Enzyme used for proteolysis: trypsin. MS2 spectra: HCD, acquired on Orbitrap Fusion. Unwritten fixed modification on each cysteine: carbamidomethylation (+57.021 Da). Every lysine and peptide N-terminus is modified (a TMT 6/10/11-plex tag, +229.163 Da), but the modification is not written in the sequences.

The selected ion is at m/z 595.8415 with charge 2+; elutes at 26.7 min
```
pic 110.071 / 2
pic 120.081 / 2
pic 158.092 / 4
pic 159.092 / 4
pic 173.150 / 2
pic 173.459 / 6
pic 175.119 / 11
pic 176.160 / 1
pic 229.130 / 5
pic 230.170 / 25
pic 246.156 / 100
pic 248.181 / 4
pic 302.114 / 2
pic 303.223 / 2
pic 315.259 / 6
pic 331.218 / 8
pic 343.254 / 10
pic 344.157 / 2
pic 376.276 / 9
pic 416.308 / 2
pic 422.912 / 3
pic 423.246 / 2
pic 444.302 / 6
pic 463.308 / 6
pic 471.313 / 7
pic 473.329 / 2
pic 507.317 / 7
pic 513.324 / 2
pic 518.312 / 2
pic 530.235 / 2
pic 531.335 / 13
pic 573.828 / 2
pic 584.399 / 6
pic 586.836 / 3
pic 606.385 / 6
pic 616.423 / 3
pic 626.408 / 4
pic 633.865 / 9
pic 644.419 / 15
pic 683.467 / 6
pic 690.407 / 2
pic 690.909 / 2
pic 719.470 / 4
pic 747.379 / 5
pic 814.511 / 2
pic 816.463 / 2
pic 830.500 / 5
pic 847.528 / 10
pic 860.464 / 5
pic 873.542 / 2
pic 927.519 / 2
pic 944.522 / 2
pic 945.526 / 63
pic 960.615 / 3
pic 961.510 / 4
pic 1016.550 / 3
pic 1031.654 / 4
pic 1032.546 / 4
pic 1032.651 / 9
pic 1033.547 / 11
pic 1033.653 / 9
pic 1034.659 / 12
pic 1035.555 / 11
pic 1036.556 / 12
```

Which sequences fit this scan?
TLSIWDAR
Match confidence: near certain, 99%

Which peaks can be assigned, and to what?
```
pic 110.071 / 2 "unknown"
pic 120.081 / 2 "unknown"
pic 158.092 / 4 "y1-NH3"
pic 159.092 / 4 "W immonium"
pic 173.150 / 2 "unknown"
pic 173.459 / 6 "unknown"
pic 175.119 / 11 "y1"
pic 176.160 / 1 "unknown"
pic 229.130 / 5 "y2-NH3"
pic 230.170 / 25 "intact tag"
pic 246.156 / 100 "y2"
pic 248.181 / 4 "unknown"
pic 302.114 / 2 "int. WD"
pic 303.223 / 2 "a1"
pic 315.259 / 6 "unknown"
pic 331.218 / 8 "b1"
pic 343.254 / 10 "unknown"
pic 344.157 / 2 "y3-NH3"
pic 376.276 / 9 "unknown"
pic 416.308 / 2 "a2"
pic 422.912 / 3 "unknown"
pic 423.246 / 2 "unknown"
pic 444.302 / 6 "b2"
pic 463.308 / 6 "unknown"
pic 471.313 / 7 "unknown"
pic 473.329 / 2 "unknown"
pic 507.317 / 7 "unknown"
pic 513.324 / 2 "b3-H2O"
pic 518.312 / 2 "unknown"
pic 530.235 / 2 "y4-NH3"
pic 531.335 / 13 "b3"
pic 573.828 / 2 "unknown"
pic 584.399 / 6 "unknown"
pic 586.836 / 3 "precursor-H2O^2"
pic 606.385 / 6 "unknown"
pic 616.423 / 3 "a4"
pic 626.408 / 4 "b4-H2O"
pic 633.865 / 9 "unknown"
pic 644.419 / 15 "b4"
pic 683.467 / 6 "unknown"
pic 690.407 / 2 "unknown"
pic 690.909 / 2 "unknown"
pic 719.470 / 4 "unknown"
pic 747.379 / 5 "y6"
pic 814.511 / 2 "unknown"
pic 816.463 / 2 "unknown"
pic 830.500 / 5 "b5"
pic 847.528 / 10 "unknown"
pic 860.464 / 5 "y7"
pic 873.542 / 2 "unknown"
pic 927.519 / 2 "b6-H2O"
pic 944.522 / 2 "unknown"
pic 945.526 / 63 "b6"
pic 960.615 / 3 "unknown"
pic 961.510 / 4 "unknown"
pic 1016.550 / 3 "unknown"
pic 1031.654 / 4 "unknown"
pic 1032.546 / 4 "unknown"
pic 1032.651 / 9 "unknown"
pic 1033.547 / 11 "unknown"
pic 1033.653 / 9 "unknown"
pic 1034.659 / 12 "unknown"
pic 1035.555 / 11 "unknown"
pic 1036.556 / 12 "unknown"
```

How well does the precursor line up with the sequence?
Calculated m/z 595.8402 implies an error of +2.2 ppm.

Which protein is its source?
Sperm-associated antigen 16 protein (SPAG16, Q8N0X2), residues 501 to 508.

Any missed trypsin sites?
No site was missed.

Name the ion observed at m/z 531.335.
The signal at m/z 531.335 corresponds to b3, namely the first 3 residues (TLS), charge 1+.